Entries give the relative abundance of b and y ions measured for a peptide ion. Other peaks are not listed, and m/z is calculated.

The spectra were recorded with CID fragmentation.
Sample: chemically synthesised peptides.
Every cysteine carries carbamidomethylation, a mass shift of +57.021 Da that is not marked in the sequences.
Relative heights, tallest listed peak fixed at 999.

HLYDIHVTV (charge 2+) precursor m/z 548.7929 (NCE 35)
<pre>
219.134|70 <y2>
251.150|240 <b2>
318.202|20 <y3>
390.195|999 <b6++>
414.214|20 <b3>
439.730|789 <b7++>
455.261|40 <y4>
490.253|679 <b8++>
529.241|290 <b4>
568.345|190 <y5>
642.325|210 <b5>
683.372|20 <y6>
779.383|170 <b6>
846.436|190 <y7>
878.452|150 <b7>
959.520|40 <y8>
</pre>

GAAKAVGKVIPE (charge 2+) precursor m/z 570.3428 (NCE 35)
<pre>
200.103|20 <b3>
245.113|539 <y2>
328.198|20 <b4>
358.197|40 <y3>
371.229|10 <y7++>
399.235|60 <b5>
448.290|60 <b10++>
457.266|20 <y4>
470.795|40 <y9++>
496.816|60 <b11++>
498.303|100 <b6>
506.314|50 <y10++>
541.832|30 <y11++>
555.325|50 <b7>
642.382|70 <y6>
683.420|60 <b8>
741.451|80 <y7>
782.488|70 <b9>
812.488|110 <y8>
895.572|999 <b10>
</pre>

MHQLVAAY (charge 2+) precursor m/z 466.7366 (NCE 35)
<pre>
182.081|679 <y1>
253.118|330 <y2>
269.107|30 <b2>
324.155|260 <y3>
340.681|20 <b6++>
376.200|230 <b7++>
397.165|10 <b3>
423.224|70 <y4>
510.249|80 <b4>
609.318|529 <b5>
664.366|20 <y6>
680.355|470 <b6>
751.392|999 <b7>
</pre>

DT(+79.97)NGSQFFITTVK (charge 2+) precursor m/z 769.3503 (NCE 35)
<pre>
246.181|30 <y2>
297.048|10 <b2>
347.229|120 <y3>
354.718|60 <y6++>
411.091|40 <b3>
428.252|30 <y7++>
448.277|400 <y4>
468.113|50 <b4>
492.282|20 <y8++>
535.798|40 <y9++>
555.145|30 <b5>
561.361|270 <y5>
564.308|40 <y10++>
621.330|80 <y11++>
683.203|280 <b6>
708.429|210 <y6>
711.837|999 <y12++>
830.272|50 <b7>
855.497|200 <y7>
977.340|50 <b8>
983.556|150 <y8>
1070.588|70 <y9>
1090.424|70 <b9>
1127.609|90 <y10>
1191.472|30 <b10>
1241.652|40 <y11>
1292.520|30 <b11>
1391.588|70 <b12>
</pre>

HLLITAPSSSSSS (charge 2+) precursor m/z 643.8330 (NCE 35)
<pre>
193.082|30 <y2>
251.150|50 <b2>
280.114|40 <y3>
325.205|10 <b6++>
364.234|80 <b3>
367.146|50 <y4>
373.732|30 <b7++>
417.248|30 <b8++>
454.178|80 <y5>
460.764|340 <b9++>
477.318|320 <b4>
504.280|100 <b10++>
541.210|200 <y6>
547.796|100 <b11++>
578.366|380 <b5>
591.312|999 <b12++>
638.263|100 <y7>
649.403|240 <b6>
709.300|280 <y8>
746.456|30 <b7>
810.348|310 <y9>
833.488|80 <b8>
920.520|90 <b9>
923.432|70 <y10>
1007.552|190 <b10>
1036.516|30 <y11>
1094.584|180 <b11>
1181.616|10 <b12>
</pre>

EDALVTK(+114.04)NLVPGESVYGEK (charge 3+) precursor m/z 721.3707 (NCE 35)
<pre>
298.158|10 <y5++>
316.114|20 <b3>
429.198|40 <b4>
483.232|709 <y9++>
496.240|20 <y4>
528.266|210 <b5>
532.767|70 <y10++>
549.793|90 <b9++>
599.327|210 <b10++>
629.314|40 <b6>
646.330|10 <y12++>
682.341|20 <y6>
740.886|40 <b13++>
767.399|50 <y13++>
811.383|20 <y7>
817.923|190 <y14++>
833.936|10 <b15++>
867.457|110 <y15++>
868.405|90 <y8>
871.452|10 <b7>
923.999|30 <y16++>
959.518|30 <y17++>
965.457|999 <y9>
1064.526|30 <y10>
1098.579|40 <b9>
1197.647|170 <b10>
</pre>

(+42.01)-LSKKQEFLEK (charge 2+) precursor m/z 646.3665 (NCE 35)
<pre>
243.134|30 <b2>
276.155|120 <y2>
314.195|10 <b5++>
371.229|40 <b3>
389.239|120 <y3>
452.250|30 <b7++>
461.256|70 <y7++>
499.324|200 <b4>
508.792|20 <b8++>
525.303|270 <y8++>
536.308|410 <y4>
568.819|999 <y9++>
573.314|250 <b9++>
627.382|120 <b5>
665.350|170 <y5>
756.425|260 <b6>
793.409|639 <y6>
903.493|210 <b7>
921.504|979 <y7>
1016.578|300 <b8>
1049.599|90 <y8>
1136.631|80 <y9>
1145.620|290 <b9>
</pre>

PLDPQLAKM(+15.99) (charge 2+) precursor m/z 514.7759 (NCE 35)
<pre>
166.053|64 <y1>
211.144|129 <b2>
294.148|97 <y2>
326.171|758 <b3>
352.194|48 <y6++>
365.185|113 <y3>
409.707|64 <y7++>
478.269|64 <y4>
551.282|32 <b5>
664.366|97 <b6>
703.381|999 <y6>
735.404|177 <b7>
818.408|419 <y7>
863.499|129 <b8>
931.492|48 <y8>
</pre>